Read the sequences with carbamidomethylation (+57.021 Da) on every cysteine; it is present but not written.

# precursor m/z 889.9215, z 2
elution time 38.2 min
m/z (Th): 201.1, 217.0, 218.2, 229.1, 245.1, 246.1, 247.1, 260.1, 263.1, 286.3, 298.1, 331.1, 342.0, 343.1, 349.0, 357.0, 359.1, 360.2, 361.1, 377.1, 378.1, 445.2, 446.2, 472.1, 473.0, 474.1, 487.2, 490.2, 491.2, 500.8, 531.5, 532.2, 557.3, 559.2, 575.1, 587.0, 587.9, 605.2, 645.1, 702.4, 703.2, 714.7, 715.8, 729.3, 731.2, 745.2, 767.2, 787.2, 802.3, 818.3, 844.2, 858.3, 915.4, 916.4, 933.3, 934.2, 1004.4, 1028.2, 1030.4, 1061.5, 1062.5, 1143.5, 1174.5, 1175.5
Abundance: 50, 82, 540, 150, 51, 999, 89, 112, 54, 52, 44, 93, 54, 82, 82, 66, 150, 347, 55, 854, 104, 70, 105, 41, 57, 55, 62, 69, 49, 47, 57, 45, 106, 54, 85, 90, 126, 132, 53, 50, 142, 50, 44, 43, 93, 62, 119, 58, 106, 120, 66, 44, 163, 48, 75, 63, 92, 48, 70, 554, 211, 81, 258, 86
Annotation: y2 at 260.1, y3 at 331.1, y4 at 446.2, y5 at 575.1, y6 at 703.2, y7 at 818.3, y9 at 1004.4, y10 at 1061.5, y11 at 1174.5, y11++ at 587.9, b2 at 246.1, b3 at 377.1, b4 at 490.2, b5 at 605.2, y5-H2O at 557.3, y8-H2O at 915.4, b2-NH3 at 229.1, b3-H2O at 359.1, b4-H2O at 472.1, a2 at 218.2, a3 at 349.0, b3 iso1 at 378.1, y10 iso1 at 1062.5, y11 iso1 at 1175.5
Best match: NMMIDIGADDKEDAIK [0.99]
Mods: none; Molecular formula: C73H123N19O28S2; Calculated monoisotopic mass: 1777.8226 Da; Mass error: +3.3 ppm; Cleavages seen: 12 of 15; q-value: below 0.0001; Protein: Putative aminopeptidase YtoP (ytoP, O34924); Location: 135-150; Stretches of unproven order: N1-M2, A8-D9, I15-K16

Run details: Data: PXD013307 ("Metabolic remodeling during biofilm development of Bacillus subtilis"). Organism: Bacillus subtilis subsp. subtilis NCIB 3610 = ATCC 6051 = DSM 10. Sample conditions: strain: NCIB 3610; material: pellicle biofilm cells; time: 28 h. The protease here was trypsin. Fragmentation | HCD. Fragment masses are of low resolution, good to about 0.5 m/z.